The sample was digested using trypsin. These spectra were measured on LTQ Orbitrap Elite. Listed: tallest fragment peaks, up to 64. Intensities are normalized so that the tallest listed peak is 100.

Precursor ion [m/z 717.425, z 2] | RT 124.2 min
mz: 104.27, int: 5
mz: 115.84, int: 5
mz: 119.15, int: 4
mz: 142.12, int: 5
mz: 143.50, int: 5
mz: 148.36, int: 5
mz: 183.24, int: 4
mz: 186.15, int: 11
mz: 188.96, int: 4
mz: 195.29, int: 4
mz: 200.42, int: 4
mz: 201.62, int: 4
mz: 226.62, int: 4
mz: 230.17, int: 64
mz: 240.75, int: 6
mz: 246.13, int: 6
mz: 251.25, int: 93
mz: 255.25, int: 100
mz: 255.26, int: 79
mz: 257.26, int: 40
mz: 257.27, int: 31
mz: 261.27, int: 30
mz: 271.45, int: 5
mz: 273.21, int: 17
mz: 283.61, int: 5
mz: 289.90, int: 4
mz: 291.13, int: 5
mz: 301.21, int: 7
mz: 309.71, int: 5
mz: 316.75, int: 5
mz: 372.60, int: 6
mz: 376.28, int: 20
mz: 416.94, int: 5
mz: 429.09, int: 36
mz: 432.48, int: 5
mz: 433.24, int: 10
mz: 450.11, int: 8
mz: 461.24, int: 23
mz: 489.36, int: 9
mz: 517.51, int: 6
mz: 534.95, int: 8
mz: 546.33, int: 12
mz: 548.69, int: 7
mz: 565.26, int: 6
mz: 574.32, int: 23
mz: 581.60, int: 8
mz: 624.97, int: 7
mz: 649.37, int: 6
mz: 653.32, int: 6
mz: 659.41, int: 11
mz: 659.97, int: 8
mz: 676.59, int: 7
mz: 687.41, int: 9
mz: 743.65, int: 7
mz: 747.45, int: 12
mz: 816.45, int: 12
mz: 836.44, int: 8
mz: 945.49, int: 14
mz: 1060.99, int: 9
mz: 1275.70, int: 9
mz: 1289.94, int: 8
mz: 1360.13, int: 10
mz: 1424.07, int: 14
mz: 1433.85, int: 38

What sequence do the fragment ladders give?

Precursor at m/z 717.425 and 2+, hence neutral mass 1432.835 Da.

Series: y; read from: C-terminus; start: water plus a proton (19.018):
y1 376.28: +357.26 = K(+229.16)
y2 489.36: +113.08 = L/I
y4 747.45: +258.09 = maybe E + E
From the last y ion to the whole peptide (MH+): 686.39 = a stretch that the mass alone does not identify

With a proton (1.007) as the starting point, the b ladder from the N-terminus reads:
b1 301.21: +300.20 = A with the terminal +229.16
b2 461.24: +160.03 = C(+57.02)
b3 574.32: +113.08 = L/I
b4 687.41: +113.09 = L/I
b5 816.45: +129.04 = E
b6 945.49: +129.04 = E
Last b ion to whole peptide (MH+, less water): 470.34 = a gap, perhaps K(+229.16) + L/I

For the matched peptide, (+229.16)-AC(+57.02)LLEEIK(+229.16), the calculated mass is 1432.837 Da. The masses do not tell L from I, so that choice is not read from the ladders.

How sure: 0.99
Ions assigned: 230.17 [intact tag]; 1433.85 [p]; 574.32 [b3]; 461.24 [b2]; 376.28 [y1]; 273.21 [a1]; 945.49 [b6]; 816.45 [b5]; 546.33 [a3]; 747.45 [y4]; 659.41 [a4]; 433.24 [a2]; 489.36 [y2]; 687.41 [b4]; 301.21 [b1]